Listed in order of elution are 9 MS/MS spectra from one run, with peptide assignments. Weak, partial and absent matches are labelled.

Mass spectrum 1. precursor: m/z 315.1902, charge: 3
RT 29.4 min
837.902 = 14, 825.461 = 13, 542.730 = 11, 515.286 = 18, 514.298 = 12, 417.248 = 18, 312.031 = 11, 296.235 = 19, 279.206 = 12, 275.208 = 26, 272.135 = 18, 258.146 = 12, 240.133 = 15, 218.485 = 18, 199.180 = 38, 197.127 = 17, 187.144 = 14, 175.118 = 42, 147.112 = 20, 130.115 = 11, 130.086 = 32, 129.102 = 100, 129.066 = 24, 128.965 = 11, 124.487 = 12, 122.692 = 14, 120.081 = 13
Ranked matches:
#1 KKTAAPAEK	35%
#2 anything else	65%
Peak assignments:
837.902 = 14 = ?, 825.461 = 13 = ?, 542.730 = 11 = ?, 515.286 = 18 = y5, 514.298 = 12 = ?, 417.248 = 18 = ?, 312.031 = 11 = ?, 296.235 = 19 = ?, 279.206 = 12 = ?, 275.208 = 26 = ?, 272.135 = 18 = ?, 258.146 = 12 = y5++, 240.133 = 15 = int(AAP), 218.485 = 18 = ?, 199.180 = 38 = ?, 197.127 = 17 = ?, 187.144 = 14 = ?, 175.118 = 42 = ?, 147.112 = 20 = y1, 130.115 = 11 = ?, 130.086 = 32 = y1-NH3, 129.102 = 100 = b2++, 129.066 = 24 = ?, 128.965 = 11 = ?, 124.487 = 12 = ?, 122.692 = 14 = ?, 120.081 = 13 = ?

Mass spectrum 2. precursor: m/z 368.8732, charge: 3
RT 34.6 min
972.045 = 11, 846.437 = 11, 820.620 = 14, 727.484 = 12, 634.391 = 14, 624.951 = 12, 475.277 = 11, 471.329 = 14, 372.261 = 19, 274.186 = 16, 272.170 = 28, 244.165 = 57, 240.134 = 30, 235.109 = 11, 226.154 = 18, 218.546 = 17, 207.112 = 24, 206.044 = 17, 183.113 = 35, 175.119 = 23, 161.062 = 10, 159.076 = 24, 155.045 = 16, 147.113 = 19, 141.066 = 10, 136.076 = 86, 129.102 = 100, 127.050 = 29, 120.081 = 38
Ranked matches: no peptide assigned

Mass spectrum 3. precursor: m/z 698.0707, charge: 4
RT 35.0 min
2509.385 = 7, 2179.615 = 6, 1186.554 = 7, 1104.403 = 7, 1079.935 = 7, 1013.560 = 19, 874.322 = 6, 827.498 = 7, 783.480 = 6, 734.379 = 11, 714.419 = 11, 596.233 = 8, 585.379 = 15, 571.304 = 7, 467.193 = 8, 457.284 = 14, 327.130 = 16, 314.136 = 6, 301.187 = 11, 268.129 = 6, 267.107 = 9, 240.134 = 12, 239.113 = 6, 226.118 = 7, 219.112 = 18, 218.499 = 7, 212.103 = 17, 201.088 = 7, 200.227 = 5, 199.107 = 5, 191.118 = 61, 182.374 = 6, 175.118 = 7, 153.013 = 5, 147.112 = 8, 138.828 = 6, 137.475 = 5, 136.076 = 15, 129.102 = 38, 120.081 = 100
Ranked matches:
#1 AFAEEHEYDTEPNDQGEIEKRPGK	90%
Peak assignments:
2509.385 = 7 = ?, 2179.615 = 6 = ?, 1186.554 = 7 = ?, 1104.403 = 7 = ?, 1079.935 = 7 = ?, 1013.560 = 19 = y9, 874.322 = 6 = ?, 827.498 = 7 = y7, 783.480 = 6 = ?, 734.379 = 11 = y13++, 714.419 = 11 = y6, 596.233 = 8 = ?, 585.379 = 15 = y5, 571.304 = 7 = ?, 467.193 = 8 = ?, 457.284 = 14 = y4, 327.130 = 16 = int(PND), 314.136 = 6 = ?, 301.187 = 11 = y3, 268.129 = 6 = ?, 267.107 = 9 = int(EH), 240.134 = 12 = ?, 239.113 = 6 = int(EH-CO), 226.118 = 7 = ?, 219.112 = 18 = b2, 218.499 = 7 = ?, 212.103 = 17 = int(PN), 201.088 = 7 = ?, 200.227 = 5 = ?, 199.107 = 5 = ?, 191.118 = 61 = a2, 182.374 = 6 = ?, 175.118 = 7 = ?, 153.013 = 5 = ?, 147.112 = 8 = y1, 138.828 = 6 = ?, 137.475 = 5 = ?, 136.076 = 15 = imm(Y), 129.102 = 38 = y1-H2O, 120.081 = 100 = imm(F)

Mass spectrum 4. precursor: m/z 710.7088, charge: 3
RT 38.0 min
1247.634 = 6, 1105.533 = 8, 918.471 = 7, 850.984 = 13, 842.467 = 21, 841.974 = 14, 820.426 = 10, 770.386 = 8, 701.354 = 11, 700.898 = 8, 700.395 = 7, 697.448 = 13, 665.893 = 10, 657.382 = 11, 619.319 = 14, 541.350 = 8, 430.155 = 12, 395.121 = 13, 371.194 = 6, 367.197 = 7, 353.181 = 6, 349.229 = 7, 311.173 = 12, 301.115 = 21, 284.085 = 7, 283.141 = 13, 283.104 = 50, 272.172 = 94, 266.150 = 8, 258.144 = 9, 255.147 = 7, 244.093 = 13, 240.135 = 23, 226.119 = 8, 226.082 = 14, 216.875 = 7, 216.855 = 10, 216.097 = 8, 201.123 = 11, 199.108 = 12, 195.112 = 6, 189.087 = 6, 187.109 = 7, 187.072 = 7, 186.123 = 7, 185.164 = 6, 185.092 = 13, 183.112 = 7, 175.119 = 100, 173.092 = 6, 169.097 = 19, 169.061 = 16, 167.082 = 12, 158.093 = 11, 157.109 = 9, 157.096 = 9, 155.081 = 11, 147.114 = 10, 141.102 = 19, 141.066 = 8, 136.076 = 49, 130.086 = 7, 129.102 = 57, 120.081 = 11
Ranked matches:
#1 EGNEPSVSPPPARDGVPIRR	90%
Peak assignments:
1247.634 = 6 = ?, 1105.533 = 8 = ?, 918.471 = 7 = ?, 850.984 = 13 = y16++, 842.467 = 21 = y16-NH3++, 841.974 = 14 = y16-H2O++, 820.426 = 10 = ?, 770.386 = 8 = ?, 701.354 = 11 = ?, 700.898 = 8 = y13-NH3++, 700.395 = 7 = y13-H2O++, 697.448 = 13 = y6, 665.893 = 10 = y12++, 657.382 = 11 = y12-NH3++, 619.319 = 14 = ?, 541.350 = 8 = ?, 430.155 = 12 = b4, 395.121 = 13 = ?, 371.194 = 6 = int(PSVS), 367.197 = 7 = ?, 353.181 = 6 = ?, 349.229 = 7 = y6++, 311.173 = 12 = ?, 301.115 = 21 = b3, 284.085 = 7 = b3-NH3, 283.141 = 13 = ?, 283.104 = 50 = b3-H2O, 272.172 = 94 = ?, 266.150 = 8 = int(PPA), 258.144 = 9 = ?, 255.147 = 7 = ?, 244.093 = 13 = ?, 240.135 = 23 = ?, 226.119 = 8 = ?, 226.082 = 14 = ?, 216.875 = 7 = ?, 216.855 = 10 = ?, 216.097 = 8 = ?, 201.123 = 11 = ?, 199.108 = 12 = ?, 195.112 = 6 = ?, 189.087 = 6 = ?, 187.109 = 7 = ?, 187.072 = 7 = b2, 186.123 = 7 = ?, 185.164 = 6 = ?, 185.092 = 13 = ?, 183.112 = 7 = ?, 175.119 = 100 = y1, 173.092 = 6 = ?, 169.097 = 19 = ?, 169.061 = 16 = b2-H2O, 167.082 = 12 = ?, 158.093 = 11 = y1-NH3, 157.109 = 9 = y1-H2O, 157.096 = 9 = ?, 155.081 = 11 = ?, 147.114 = 10 = ?, 141.102 = 19 = ?, 141.066 = 8 = ?, 136.076 = 49 = ?, 130.086 = 7 = ?, 129.102 = 57 = ?, 120.081 = 11 = ?

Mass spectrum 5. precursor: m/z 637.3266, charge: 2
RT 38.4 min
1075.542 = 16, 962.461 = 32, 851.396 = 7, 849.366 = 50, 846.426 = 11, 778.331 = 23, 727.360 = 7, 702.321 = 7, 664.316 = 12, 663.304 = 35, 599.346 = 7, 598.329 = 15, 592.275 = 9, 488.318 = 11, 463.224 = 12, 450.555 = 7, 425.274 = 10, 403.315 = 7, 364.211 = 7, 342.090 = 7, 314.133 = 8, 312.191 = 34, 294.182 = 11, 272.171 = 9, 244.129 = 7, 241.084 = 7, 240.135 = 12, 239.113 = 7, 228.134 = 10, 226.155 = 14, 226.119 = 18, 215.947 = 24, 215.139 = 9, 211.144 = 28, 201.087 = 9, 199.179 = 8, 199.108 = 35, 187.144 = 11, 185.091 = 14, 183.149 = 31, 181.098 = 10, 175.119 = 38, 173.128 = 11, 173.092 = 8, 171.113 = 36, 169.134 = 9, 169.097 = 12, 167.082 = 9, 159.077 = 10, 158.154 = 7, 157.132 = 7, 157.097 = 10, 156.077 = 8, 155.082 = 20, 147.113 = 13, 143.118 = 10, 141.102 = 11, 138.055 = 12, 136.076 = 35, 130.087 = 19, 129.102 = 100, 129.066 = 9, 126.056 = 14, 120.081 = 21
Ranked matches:
#1 TPLLADAESSNR	90%
Peak assignments:
1075.542 = 16 = y10, 962.461 = 32 = y9, 851.396 = 7 = ?, 849.366 = 50 = y8, 846.426 = 11 = ?, 778.331 = 23 = y7, 727.360 = 7 = ?, 702.321 = 7 = ?, 664.316 = 12 = ?, 663.304 = 35 = y6, 599.346 = 7 = ?, 598.329 = 15 = ?, 592.275 = 9 = y5, 488.318 = 11 = ?, 463.224 = 12 = y4, 450.555 = 7 = ?, 425.274 = 10 = b4, 403.315 = 7 = ?, 364.211 = 7 = ?, 342.090 = 7 = ?, 314.133 = 8 = ?, 312.191 = 34 = b3, 294.182 = 11 = b3-H2O, 272.171 = 9 = ?, 244.129 = 7 = ?, 241.084 = 7 = ?, 240.135 = 12 = ?, 239.113 = 7 = ?, 228.134 = 10 = ?, 226.155 = 14 = ?, 226.119 = 18 = ?, 215.947 = 24 = ?, 215.139 = 9 = ?, 211.144 = 28 = ?, 201.087 = 9 = ?, 199.179 = 8 = ?, 199.108 = 35 = b2, 187.144 = 11 = ?, 185.091 = 14 = ?, 183.149 = 31 = ?, 181.098 = 10 = b2-H2O, 175.119 = 38 = y1, 173.128 = 11 = ?, 173.092 = 8 = ?, 171.113 = 36 = a2, 169.134 = 9 = ?, 169.097 = 12 = ?, 167.082 = 9 = ?, 159.077 = 10 = ?, 158.154 = 7 = ?, 157.132 = 7 = ?, 157.097 = 10 = ?, 156.077 = 8 = ?, 155.082 = 20 = ?, 147.113 = 13 = ?, 143.118 = 10 = ?, 141.102 = 11 = ?, 138.055 = 12 = ?, 136.076 = 35 = ?, 130.087 = 19 = ?, 129.102 = 100 = ?, 129.066 = 9 = ?, 126.056 = 14 = ?, 120.081 = 21 = ?

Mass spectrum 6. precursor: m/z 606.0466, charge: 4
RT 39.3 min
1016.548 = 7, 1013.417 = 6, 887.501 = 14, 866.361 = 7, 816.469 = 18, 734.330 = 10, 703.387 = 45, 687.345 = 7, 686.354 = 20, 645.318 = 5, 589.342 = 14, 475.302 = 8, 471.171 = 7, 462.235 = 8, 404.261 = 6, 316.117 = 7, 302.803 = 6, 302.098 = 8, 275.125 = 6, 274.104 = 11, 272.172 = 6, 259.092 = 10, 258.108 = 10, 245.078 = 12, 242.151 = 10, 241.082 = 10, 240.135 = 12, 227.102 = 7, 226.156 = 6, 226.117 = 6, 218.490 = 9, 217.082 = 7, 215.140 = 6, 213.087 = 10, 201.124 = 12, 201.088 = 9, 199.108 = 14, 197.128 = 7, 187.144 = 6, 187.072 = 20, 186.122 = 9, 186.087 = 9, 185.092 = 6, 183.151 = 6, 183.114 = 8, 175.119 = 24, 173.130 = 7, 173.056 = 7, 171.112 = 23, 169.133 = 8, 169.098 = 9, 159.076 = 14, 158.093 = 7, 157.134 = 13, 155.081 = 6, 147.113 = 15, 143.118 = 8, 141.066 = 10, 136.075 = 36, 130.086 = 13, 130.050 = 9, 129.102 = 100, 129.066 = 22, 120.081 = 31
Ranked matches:
#1 AGEEFGKEVNATGDEAINNARTK	99%
Peak assignments:
1016.548 = 7 = y9, 1013.417 = 6 = ?, 887.501 = 14 = y8, 866.361 = 7 = ?, 816.469 = 18 = y7, 734.330 = 10 = ?, 703.387 = 45 = y6, 687.345 = 7 = ?, 686.354 = 20 = y6-NH3, 645.318 = 5 = y12++, 589.342 = 14 = y5, 475.302 = 8 = y4, 471.171 = 7 = ?, 462.235 = 8 = int(EFGK), 404.261 = 6 = y3, 316.117 = 7 = int(GEE), 302.803 = 6 = ?, 302.098 = 8 = int(GDE), 275.125 = 6 = ?, 274.104 = 11 = int(TGD), 272.172 = 6 = ?, 259.092 = 10 = ?, 258.108 = 10 = b3, 245.078 = 12 = ?, 242.151 = 10 = ?, 241.082 = 10 = ?, 240.135 = 12 = ?, 227.102 = 7 = ?, 226.156 = 6 = ?, 226.117 = 6 = ?, 218.490 = 9 = ?, 217.082 = 7 = ?, 215.140 = 6 = ?, 213.087 = 10 = ?, 201.124 = 12 = ?, 201.088 = 9 = ?, 199.108 = 14 = ?, 197.128 = 7 = ?, 187.144 = 6 = ?, 187.072 = 20 = ?, 186.122 = 9 = ?, 186.087 = 9 = ?, 185.092 = 6 = ?, 183.151 = 6 = ?, 183.114 = 8 = ?, 175.119 = 24 = ?, 173.130 = 7 = ?, 173.056 = 7 = ?, 171.112 = 23 = ?, 169.133 = 8 = ?, 169.098 = 9 = ?, 159.076 = 14 = ?, 158.093 = 7 = ?, 157.134 = 13 = ?, 155.081 = 6 = ?, 147.113 = 15 = y1, 143.118 = 8 = ?, 141.066 = 10 = ?, 136.075 = 36 = ?, 130.086 = 13 = y1-NH3, 130.050 = 9 = ?, 129.102 = 100 = y1-H2O, 129.066 = 22 = b2, 120.081 = 31 = imm(F)

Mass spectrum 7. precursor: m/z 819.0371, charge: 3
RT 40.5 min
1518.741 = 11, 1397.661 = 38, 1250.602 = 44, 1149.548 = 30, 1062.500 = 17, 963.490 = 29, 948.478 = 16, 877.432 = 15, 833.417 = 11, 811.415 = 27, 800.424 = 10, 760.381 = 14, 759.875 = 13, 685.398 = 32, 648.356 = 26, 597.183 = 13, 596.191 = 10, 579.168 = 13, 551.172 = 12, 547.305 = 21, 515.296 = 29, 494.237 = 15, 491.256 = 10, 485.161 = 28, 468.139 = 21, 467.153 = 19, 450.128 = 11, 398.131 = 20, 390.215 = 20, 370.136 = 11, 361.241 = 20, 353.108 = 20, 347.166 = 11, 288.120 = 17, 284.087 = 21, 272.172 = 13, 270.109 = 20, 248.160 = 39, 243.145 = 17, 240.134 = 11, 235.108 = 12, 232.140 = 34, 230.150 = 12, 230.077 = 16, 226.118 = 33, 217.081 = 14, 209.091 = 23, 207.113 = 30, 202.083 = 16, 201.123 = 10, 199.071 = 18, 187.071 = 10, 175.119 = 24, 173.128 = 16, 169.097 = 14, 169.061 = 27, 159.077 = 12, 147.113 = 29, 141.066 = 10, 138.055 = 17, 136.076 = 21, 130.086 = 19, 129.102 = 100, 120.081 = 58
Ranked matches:
#1 EGDNSEASFGGVDKNHYTGELTK	90%
Peak assignments:
1518.741 = 11 = y14, 1397.661 = 38 = ?, 1250.602 = 44 = ?, 1149.548 = 30 = ?, 1062.500 = 17 = ?, 963.490 = 29 = ?, 948.478 = 16 = y8, 877.432 = 15 = ?, 833.417 = 11 = y15++, 811.415 = 27 = y7, 800.424 = 10 = ?, 760.381 = 14 = y14++ isotope, 759.875 = 13 = y14++, 685.398 = 32 = ?, 648.356 = 26 = y6, 597.183 = 13 = ?, 596.191 = 10 = ?, 579.168 = 13 = ?, 551.172 = 12 = ?, 547.305 = 21 = y5, 515.296 = 29 = ?, 494.237 = 15 = ?, 491.256 = 10 = ?, 485.161 = 28 = b5-H2O, 468.139 = 21 = ?, 467.153 = 19 = ?, 450.128 = 11 = ?, 398.131 = 20 = b4-H2O, 390.215 = 20 = ?, 370.136 = 11 = ?, 361.241 = 20 = y3, 353.108 = 20 = ?, 347.166 = 11 = ?, 288.120 = 17 = int(SEA), 284.087 = 21 = b3-H2O, 272.172 = 13 = ?, 270.109 = 20 = int(SEA-H2O), 248.160 = 39 = y2, 243.145 = 17 = ?, 240.134 = 11 = ?, 235.108 = 12 = ?, 232.140 = 34 = ?, 230.150 = 12 = y2-H2O, 230.077 = 16 = ?, 226.118 = 33 = ?, 217.081 = 14 = ?, 209.091 = 23 = ?, 207.113 = 30 = ?, 202.083 = 16 = ?, 201.123 = 10 = ?, 199.071 = 18 = ?, 187.071 = 10 = b2, 175.119 = 24 = ?, 173.128 = 16 = ?, 169.097 = 14 = ?, 169.061 = 27 = b2-H2O, 159.077 = 12 = a2, 147.113 = 29 = y1, 141.066 = 10 = ?, 138.055 = 17 = ?, 136.076 = 21 = imm(Y), 130.086 = 19 = y1-NH3, 129.102 = 100 = y1-H2O, 120.081 = 58 = imm(F)

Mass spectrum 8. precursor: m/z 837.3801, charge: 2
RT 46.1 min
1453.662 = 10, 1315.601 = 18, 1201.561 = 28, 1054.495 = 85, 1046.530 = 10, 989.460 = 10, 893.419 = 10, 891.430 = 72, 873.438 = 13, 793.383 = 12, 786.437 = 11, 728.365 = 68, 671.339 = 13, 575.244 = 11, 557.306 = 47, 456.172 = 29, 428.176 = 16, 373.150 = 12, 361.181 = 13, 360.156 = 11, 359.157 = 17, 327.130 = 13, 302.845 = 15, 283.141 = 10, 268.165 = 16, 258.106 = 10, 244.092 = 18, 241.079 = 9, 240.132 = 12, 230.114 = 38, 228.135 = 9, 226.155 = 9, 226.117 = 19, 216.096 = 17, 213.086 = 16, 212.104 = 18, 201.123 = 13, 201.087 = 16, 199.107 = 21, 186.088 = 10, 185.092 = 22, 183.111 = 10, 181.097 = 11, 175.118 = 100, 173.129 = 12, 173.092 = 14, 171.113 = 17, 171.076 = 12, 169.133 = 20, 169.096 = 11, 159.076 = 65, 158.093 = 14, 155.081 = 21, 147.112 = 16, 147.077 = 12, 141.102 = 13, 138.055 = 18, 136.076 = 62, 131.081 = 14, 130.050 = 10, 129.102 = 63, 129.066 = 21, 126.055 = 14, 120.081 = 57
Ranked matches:
#1 TGAENFYYGNPVADR	99%
Peak assignments:
1453.662 = 10 = ?, 1315.601 = 18 = y11, 1201.561 = 28 = y10, 1054.495 = 85 = y9, 1046.530 = 10 = ?, 989.460 = 10 = ?, 893.419 = 10 = ?, 891.430 = 72 = y8, 873.438 = 13 = ?, 793.383 = 12 = ?, 786.437 = 11 = ?, 728.365 = 68 = y7, 671.339 = 13 = y6, 575.244 = 11 = ?, 557.306 = 47 = y5, 456.172 = 29 = b5-NH3, 428.176 = 16 = ?, 373.150 = 12 = ?, 361.181 = 13 = y3, 360.156 = 11 = ?, 359.157 = 17 = b4, 327.130 = 13 = ?, 302.845 = 15 = ?, 283.141 = 10 = ?, 268.165 = 16 = int(PVA), 258.106 = 10 = int(GAE), 244.092 = 18 = int(EN), 241.079 = 9 = ?, 240.132 = 12 = ?, 230.114 = 38 = b3, 228.135 = 9 = ?, 226.155 = 9 = ?, 226.117 = 19 = ?, 216.096 = 17 = int(EN-CO), 213.086 = 16 = ?, 212.104 = 18 = b3-H2O, 201.123 = 13 = ?, 201.087 = 16 = int(AE), 199.107 = 21 = ?, 186.088 = 10 = ?, 185.092 = 22 = ?, 183.111 = 10 = ?, 181.097 = 11 = ?, 175.118 = 100 = y1, 173.129 = 12 = ?, 173.092 = 14 = int(AE-CO), 171.113 = 17 = int(VA), 171.076 = 12 = ?, 169.133 = 20 = ?, 169.096 = 11 = ?, 159.076 = 65 = b2, 158.093 = 14 = y1-NH3, 155.081 = 21 = ?, 147.112 = 16 = ?, 147.077 = 12 = ?, 141.102 = 13 = ?, 138.055 = 18 = ?, 136.076 = 62 = imm(Y), 131.081 = 14 = a2, 130.050 = 10 = ?, 129.102 = 63 = ?, 129.066 = 21 = int(GA), 126.055 = 14 = ?, 120.081 = 57 = imm(F)

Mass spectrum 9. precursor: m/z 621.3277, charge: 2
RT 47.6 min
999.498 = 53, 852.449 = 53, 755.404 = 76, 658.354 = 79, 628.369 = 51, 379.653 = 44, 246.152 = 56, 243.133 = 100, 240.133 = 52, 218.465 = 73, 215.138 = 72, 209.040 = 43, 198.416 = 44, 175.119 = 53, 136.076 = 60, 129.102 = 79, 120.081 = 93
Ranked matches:
#1 IEFPPPSVEAR	90%
Peak assignments:
999.498 = 53 = ?, 852.449 = 53 = y8, 755.404 = 76 = y7, 658.354 = 79 = y6, 628.369 = 51 = ?, 379.653 = 44 = ?, 246.152 = 56 = y2, 243.133 = 100 = b2, 240.133 = 52 = ?, 218.465 = 73 = ?, 215.138 = 72 = a2, 209.040 = 43 = ?, 198.416 = 44 = ?, 175.119 = 53 = y1, 136.076 = 60 = ?, 129.102 = 79 = ?, 120.081 = 93 = imm(F)

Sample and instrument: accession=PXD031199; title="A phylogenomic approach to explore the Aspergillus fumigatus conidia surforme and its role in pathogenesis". Experimental condition: material: conidial surface peptides (trypsin shaving); medium: potato dextrose agar. Digestion enzyme: trypsin. The measurements were made on Q Exactive HF.